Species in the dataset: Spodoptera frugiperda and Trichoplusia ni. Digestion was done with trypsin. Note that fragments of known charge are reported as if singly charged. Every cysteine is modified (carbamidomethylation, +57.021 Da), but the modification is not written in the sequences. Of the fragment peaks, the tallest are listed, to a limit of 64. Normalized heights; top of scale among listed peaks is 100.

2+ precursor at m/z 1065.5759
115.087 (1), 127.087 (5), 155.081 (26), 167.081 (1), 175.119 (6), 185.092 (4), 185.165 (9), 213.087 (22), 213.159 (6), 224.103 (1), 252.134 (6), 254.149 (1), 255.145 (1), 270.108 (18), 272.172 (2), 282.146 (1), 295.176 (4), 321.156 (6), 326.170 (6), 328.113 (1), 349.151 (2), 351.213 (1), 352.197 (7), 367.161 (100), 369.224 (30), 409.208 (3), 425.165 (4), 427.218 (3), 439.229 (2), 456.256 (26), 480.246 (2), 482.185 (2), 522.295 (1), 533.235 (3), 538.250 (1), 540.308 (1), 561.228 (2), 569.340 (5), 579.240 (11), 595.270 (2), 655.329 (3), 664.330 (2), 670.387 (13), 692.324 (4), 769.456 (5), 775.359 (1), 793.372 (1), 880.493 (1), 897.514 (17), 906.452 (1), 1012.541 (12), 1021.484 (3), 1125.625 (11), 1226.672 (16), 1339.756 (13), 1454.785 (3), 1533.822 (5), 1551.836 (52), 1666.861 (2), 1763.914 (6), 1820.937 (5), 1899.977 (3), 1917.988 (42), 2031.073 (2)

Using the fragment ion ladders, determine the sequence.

The 2+ precursor at m/z 1065.5759 corresponds to a neutral mass of 2129.137 Da.

The y series is read from the C-terminus and starts from water plus a proton (19.018):
y1 175.119: +156.101 = R
y2 272.172: +97.053 = P
y3 369.224: +97.052 = P
y4 456.256: +87.032 = S
y5 569.340: +113.084 = L/I
y6 670.387: +101.047 = T
y7 769.456: +99.069 = V
y8 897.514: +128.058 = Q
y9 1012.541: +115.027 = D
y10 1125.625: +113.084 = L/I
y11 1226.672: +101.047 = T
y12 1339.756: +113.084 = L/I
y13 1454.785: +115.029 = D
y14 1551.836: +97.051 = P
y15 1666.861: +115.025 = D
y16 1763.914: +97.053 = P
y17 1820.937: +57.023 = G
y18 1917.988: +97.051 = P
y19 2031.073: +113.085 = L/I
MH+ minus the last y ion: 99.07 = V

The spectrum is assigned to VLPGPDPDLTLDQVTISPPR, calculated mass 2129.137 Da. Note that the steps do not separate L from I.

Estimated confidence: 0.99
Annotated peaks:
ion	m/z
internal-PG-28	127.087
internal-PG	155.081
internal-SP-18	167.081
y1	175.119
internal-SP	185.092
a2	185.165
internal-PD	213.087
b2	213.159
internal-PGP	252.134
y2-17	255.145
internal-GPD	270.108
y2	272.172
internal-SPP	282.146
internal-PDL	326.170
internal-DPD	328.113
y3-18	351.213
y3-17	352.197
internal-PGPD	367.161
y3	369.224
internal-PDPD	425.165
internal-PDLT	427.218
y4-17	439.229
y4	456.256
internal-PDPDL	538.250
internal-PDLTL	540.308
y5	569.340
internal-PGPDPD	579.240
internal-PDLTLD	655.329
y6	670.387
y7	769.456
y8-17	880.493
y8	897.514
y9	1012.541
y10	1125.625
y11	1226.672
y12	1339.756
y13	1454.785
y14-18	1533.822
y14	1551.836
y15	1666.861
y16	1763.914
y17	1820.937
y18-18	1899.977
y18	1917.988
y19	2031.073